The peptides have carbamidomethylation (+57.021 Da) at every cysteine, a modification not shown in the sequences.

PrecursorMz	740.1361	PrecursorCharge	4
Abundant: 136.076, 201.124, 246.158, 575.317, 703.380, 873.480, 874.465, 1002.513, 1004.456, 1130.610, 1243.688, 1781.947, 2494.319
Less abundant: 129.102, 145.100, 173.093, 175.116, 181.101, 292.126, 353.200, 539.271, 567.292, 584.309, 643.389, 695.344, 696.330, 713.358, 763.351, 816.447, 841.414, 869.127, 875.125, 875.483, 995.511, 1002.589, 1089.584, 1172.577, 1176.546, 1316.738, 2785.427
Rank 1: ATYQEGLRQEPANQQLKEGLQSIEAR, probability 99%
Modifications: none; Chemical formula: C125H205N39O44; Calculated mass: 2956.5003 Da; Precursor mass error: +5.1 ppm; Cleavages seen: 13 of 25; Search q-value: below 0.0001; Stretches of unproven order: A1-T2, Y3-Q4, E5-L7, R8-E10, P11-Q15, S22-E24
Matched peaks:
- immonium Y, 136.076
- b2, 173.093
- y1, 175.116
- int SI, 201.124
- y2, 246.158
- int YQ, 292.126
- y5, 575.317
- y6, 703.380
- b7, 763.351
- y7, 816.447
- y8, 873.480
- y9, 1002.513
- y19-NH3²⁺, 1089.584
- y10, 1130.610
- b10, 1176.546
- y11, 1243.688
- y16, 1781.947
- y22, 2494.319
- y24, 2785.427

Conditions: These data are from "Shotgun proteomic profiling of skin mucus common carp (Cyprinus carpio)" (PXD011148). Origin (species): Cyprinus carpio. Sample conditions: material: skin mucus; treatment: Ichthyophthirius multifiliis exposure by cohabitation; time: 9 days post-exposure; group: exposed 9 days. The protease here was trypsin. Instrument = TripleTOF 5600.